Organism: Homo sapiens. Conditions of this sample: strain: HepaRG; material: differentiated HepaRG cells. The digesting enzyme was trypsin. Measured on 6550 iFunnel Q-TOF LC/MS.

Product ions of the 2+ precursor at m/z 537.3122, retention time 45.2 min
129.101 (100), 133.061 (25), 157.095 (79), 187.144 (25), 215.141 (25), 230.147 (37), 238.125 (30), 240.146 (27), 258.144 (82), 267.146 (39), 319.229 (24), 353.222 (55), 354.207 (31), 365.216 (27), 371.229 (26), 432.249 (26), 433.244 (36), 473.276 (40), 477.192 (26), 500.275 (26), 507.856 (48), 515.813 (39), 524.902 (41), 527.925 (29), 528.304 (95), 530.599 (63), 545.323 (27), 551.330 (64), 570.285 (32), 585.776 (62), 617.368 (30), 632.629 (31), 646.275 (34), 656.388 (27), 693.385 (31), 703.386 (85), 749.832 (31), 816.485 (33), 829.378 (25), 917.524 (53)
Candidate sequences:
- [Carbamyl]-LTLSALLDGK, 85%
- other, 15%
Mods: carbamylation on the N-terminus
Matched intensity: 42%
Bonds covered: 5 of 9
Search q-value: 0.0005
Observed mass: 1072.610 Da
Ion assignments:
129.101 100 a1
133.061 25 unassigned
157.095 79 b1
187.144 25 unassigned
215.141 25 unassigned
230.147 37 a2
238.125 30 unassigned
240.146 27 unassigned
258.144 82 b2
267.146 39 unassigned
319.229 24 unassigned
353.222 55 b3-H2O
354.207 31 unassigned
365.216 27 unassigned
371.229 26 b3
432.249 26 y4
433.244 36 unassigned
473.276 40 unassigned
477.192 26 unassigned
500.275 26 unassigned
507.856 48 unassigned
515.813 39 unassigned
524.902 41 unassigned
527.925 29 unassigned
528.304 95 prec-H2O 2+
530.599 63 unassigned
545.323 27 y5
551.330 64 unassigned
570.285 32 unassigned
585.776 62 unassigned
617.368 30 unassigned
632.629 31 unassigned
646.275 34 unassigned
656.388 27 unassigned
693.385 31 unassigned
703.386 85 y7
749.832 31 unassigned
816.485 33 y8
829.378 25 unassigned
917.524 53 y9